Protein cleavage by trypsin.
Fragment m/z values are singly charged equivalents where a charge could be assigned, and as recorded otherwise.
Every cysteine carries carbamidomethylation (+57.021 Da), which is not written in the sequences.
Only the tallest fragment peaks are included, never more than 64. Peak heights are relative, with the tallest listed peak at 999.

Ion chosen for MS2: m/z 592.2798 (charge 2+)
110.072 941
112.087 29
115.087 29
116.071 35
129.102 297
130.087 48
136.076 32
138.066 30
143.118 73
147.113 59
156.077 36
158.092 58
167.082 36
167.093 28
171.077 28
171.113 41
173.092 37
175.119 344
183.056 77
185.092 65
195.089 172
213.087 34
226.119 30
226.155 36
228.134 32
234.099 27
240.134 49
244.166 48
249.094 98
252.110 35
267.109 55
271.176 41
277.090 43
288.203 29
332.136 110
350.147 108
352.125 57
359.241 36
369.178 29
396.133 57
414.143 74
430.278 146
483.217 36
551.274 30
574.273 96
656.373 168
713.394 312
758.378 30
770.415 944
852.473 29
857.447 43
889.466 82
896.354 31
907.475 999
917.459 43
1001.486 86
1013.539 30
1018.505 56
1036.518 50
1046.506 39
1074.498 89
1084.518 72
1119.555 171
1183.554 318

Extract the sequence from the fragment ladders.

The precursor at m/z 592.2798 with charge 2+ has a neutral mass of 1182.545 Da.

From the C-terminus, the y series, with water plus one proton (19.018) as its origin:
y1 175.119: +156.101 = R
y2 288.203: +113.084 = L/I
y3 359.241: +71.038 = A
y4 430.278: +71.037 = A
y6 656.373: +226.095 = a gap consistent with E + P
y7 713.394: +57.021 = G
y8 770.415: +57.021 = G
y9 907.475: +137.060 = H
y10 1036.518: +129.043 = E
Going from the last y ion to the whole peptide (MH+): 147.03 = M(+15.99)

Stepping through the b ions from the N-terminus, beginning from a proton (1.007):
b ion 414.143: +413.136 = a gap, not read here
b ion 896.354: +482.211 = a gap, not read here
Final b -> MH+ less water: 269.19 = a gap consistent with L/I + R

So far the sequence reads M[Oxidation]EHGG{226.095}AALR, with masses in place of the unread parts. I and L are not distinguished.

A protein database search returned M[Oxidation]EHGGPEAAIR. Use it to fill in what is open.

PE weighs 226.095, for the gap of 226.095.
The whole peptide comes to 1182.545 Da, against 1182.545 measured.

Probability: 0.99
Ion assignments:
- y1, 175.119
- y2, 288.203
- y3, 359.241
- y4, 430.278
- y6, 656.373
- y7, 713.394
- y8, 770.415
- y9, 907.475
- y10, 1036.518
- b3, 414.143
- b9, 896.354
- y1-17, 158.092
- y2-17, 271.176
- y9-18, 889.466
- y10-18, 1018.505
- b2-64, 213.087
- b3-64, 350.147
- b3-18, 396.133
- a2, 249.094
- parent, 1183.554
- internal HG-28, 167.093
- internal HG, 195.089
- internal HGG, 252.110
- internal EH, 267.109
- internal PEAA, 369.178
- H immonium, 110.072
- R-17 immonium, 112.087